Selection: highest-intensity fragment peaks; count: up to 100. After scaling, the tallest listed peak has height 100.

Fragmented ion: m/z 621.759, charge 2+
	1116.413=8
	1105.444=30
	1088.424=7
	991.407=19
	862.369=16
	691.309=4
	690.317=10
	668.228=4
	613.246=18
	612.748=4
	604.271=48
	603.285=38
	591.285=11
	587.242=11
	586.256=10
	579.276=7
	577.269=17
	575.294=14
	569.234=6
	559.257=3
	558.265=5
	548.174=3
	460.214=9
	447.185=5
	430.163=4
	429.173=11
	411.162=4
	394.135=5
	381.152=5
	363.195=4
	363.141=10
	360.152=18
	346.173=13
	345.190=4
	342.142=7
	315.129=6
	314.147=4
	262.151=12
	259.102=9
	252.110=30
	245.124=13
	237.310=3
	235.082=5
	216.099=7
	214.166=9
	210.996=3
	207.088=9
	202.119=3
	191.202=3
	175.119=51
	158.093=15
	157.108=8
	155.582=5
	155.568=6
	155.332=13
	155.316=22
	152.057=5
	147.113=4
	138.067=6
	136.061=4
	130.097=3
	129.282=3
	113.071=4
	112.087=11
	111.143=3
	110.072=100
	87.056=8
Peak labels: 175.119 -> y1, 262.151 -> y2, 575.294 -> y5, 690.317 -> y6, 862.369 -> y8, 991.407 -> y9, 1105.444 -> y10, 252.110 -> b2, 381.152 -> b3, 668.228 -> b6, 157.108 -> y1-18, 158.093 -> y1-17, 245.124 -> y2-17, 558.265 -> y5-17, 1088.424 -> y10-17, 235.082 -> b2-17, 363.141 -> b3-18, 612.748 -> prec-18^2, 613.246 -> prec-17^2, 314.147 -> QQG internal, 429.173 -> DQQG internal, 87.056 -> N immonium, 110.072 -> H immonium, 112.087 -> R-17 immonium
Best candidate: HNEGDDQQGSR
Match confidence: confident, 99%
Mods: none | Theoretical neutral mass: 1241.5021 Da | Explained intensity: 52% | Backbone bonds with an ion: 7 of 10 | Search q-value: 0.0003 | Protein: F-box only protein 4 (FBXO4, Q9UKT5) | Location: 262-272

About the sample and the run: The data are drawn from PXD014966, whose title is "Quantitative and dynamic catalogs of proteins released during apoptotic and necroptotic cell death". In terms of species, the sample is from Homo sapiens. Recorded for this sample: time: 7 h; method: label-free. For digestion, trypsin was used. Precursor fragmentation: HCD.